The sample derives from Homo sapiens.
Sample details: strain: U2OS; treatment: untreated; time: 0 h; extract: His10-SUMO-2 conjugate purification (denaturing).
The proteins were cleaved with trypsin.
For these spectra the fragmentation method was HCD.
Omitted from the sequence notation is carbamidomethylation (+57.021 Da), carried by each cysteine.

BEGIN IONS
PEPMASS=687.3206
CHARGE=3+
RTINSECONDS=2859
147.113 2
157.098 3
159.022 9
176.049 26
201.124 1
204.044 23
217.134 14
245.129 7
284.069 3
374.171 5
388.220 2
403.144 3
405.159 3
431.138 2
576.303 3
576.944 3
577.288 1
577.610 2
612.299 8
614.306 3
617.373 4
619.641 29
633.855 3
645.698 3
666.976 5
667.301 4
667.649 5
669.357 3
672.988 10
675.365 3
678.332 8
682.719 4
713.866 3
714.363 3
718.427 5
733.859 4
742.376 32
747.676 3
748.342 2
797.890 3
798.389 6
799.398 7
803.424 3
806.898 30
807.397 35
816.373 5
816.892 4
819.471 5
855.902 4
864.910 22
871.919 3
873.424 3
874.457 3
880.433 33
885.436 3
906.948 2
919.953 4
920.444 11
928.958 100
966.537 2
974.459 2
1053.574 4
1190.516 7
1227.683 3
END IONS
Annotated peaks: y1 147.113, y5 617.373, y6 718.427, y7 819.471, y8 966.537, y9 1053.574, y11++ 633.855, y12++ 713.866, y13++ 742.376, y14++ 806.898, y15++ 880.433, y16++ 928.958, y16+++ 619.641, b1 204.044, y13-NH3++ 733.859, y14-H2O++ 797.890, y14-NH3++ 798.389, y15-NH3++ 871.919, y16-H2O++ 919.953, y16-NH3++ 920.444, a1 176.049, int(PF-CO) 217.134, int(PF) 245.129, int(PFE) 374.171, y12++ isotope 714.363, y14++ isotope 807.397
Top hit: [Carbamyl]-CPFEGCGRSFTTSNIRK
Match probability: 99%
Runners-up: none close
Modified residues: carbamylation on the N-terminus
Error: +1.7 ppm
Backbone bonds with an ion: 12 of 16
Observed mass: 2058.940 Da
Order taken from the database: G7-R8, S13-R16